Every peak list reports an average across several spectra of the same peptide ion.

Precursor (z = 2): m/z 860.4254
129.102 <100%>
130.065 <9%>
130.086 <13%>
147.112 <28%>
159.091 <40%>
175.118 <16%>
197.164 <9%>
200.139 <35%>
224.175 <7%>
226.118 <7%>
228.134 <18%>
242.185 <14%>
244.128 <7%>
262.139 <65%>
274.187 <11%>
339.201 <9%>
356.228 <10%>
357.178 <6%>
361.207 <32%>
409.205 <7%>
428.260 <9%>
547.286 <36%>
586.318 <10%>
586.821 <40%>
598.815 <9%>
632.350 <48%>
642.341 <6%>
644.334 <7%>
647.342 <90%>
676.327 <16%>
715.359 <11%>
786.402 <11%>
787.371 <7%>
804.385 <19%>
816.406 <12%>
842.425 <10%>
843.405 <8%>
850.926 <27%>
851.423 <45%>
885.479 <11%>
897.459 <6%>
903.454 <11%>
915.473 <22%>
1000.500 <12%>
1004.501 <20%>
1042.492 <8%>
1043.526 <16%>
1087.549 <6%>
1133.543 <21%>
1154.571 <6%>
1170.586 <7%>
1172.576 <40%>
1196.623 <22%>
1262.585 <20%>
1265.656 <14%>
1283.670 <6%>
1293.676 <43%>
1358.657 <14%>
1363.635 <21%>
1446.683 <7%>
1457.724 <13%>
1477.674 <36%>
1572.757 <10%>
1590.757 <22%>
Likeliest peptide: KLN[Deamidated]TEETVQEWVDK
Chance of being right: 0.99
Modifications: deamidation on N3
Backbone bonds with an ion: 12 of 13
Taxon: Escherichia coli
Order taken from the database: K1-L2
What each peak is: 129.10: y(1)-H2O; 130.09: y(1)-NH3; 147.11: y(1); 159.09: imm(W); 224.18: b(2)-H2O; 242.19: b(2); 244.13: y(2)-H2O; 262.14: y(2); 339.20: b(3)-H2O; 357.18: internal VQE; 361.21: y(3); 547.29: y(4); 676.33: y(5); 787.37: b(13)++; 804.39: y(6); 851.42: p-H2O++; 903.45: y(7); 1004.50: y(8); 1133.54: y(9); 1262.59: y(10); 1363.64: y(11)

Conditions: The sample comes from Escherichia coli. Dissociation method: HCD.